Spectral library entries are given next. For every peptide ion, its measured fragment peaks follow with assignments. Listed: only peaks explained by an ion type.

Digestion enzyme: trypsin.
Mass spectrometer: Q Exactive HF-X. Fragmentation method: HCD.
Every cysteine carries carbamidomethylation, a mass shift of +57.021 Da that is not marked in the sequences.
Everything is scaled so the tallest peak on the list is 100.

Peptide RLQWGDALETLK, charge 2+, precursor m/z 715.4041
101.073; 9 = Imm-Q / 102.057; 12 = Imm-E / 129.104; 94 = y1-18 / 130.088; 40 = y1-17 / 147.115; 100 = y1 / 260.200; 50 = y2
361.250; 39 = y3 / 414.219; 10 = b7^2+ / 490.294; 10 = y4 / 535.282; 14 = b9^2+ / 585.808; 11 = b10^2+ / 674.420; 16 = y6
706.401; 28 = precursor-18^2+ / 706.895; 34 = precursor-17^2+ / 756.392; 42 = b6 / 827.430; 41 = b7 / 940.512; 31 = b8 / 1069.553; 79 = b9
1152.596; 18 = b10-18 / 1170.607; 39 = b10 / 1255.702; 16 = a11 / 1283.688; 27 = b11
Chance of being right: 0.99